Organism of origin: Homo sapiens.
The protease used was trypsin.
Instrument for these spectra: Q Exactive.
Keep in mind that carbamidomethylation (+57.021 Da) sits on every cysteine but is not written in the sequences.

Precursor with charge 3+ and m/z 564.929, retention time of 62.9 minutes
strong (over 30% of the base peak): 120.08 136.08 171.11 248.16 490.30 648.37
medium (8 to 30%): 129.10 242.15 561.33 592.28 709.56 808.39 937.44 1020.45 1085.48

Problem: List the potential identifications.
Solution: IGAFGYM(+15.99)ECSAK(+114.04)TK
Posterior probability: 0.99

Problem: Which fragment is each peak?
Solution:
248.16  y2
490.30  y3
561.33  y4
648.37  y5
808.39  y6
937.44  y7
171.11  b2
242.15  b3
129.10  y1-18
120.08  Imm-F
136.08  Imm-Y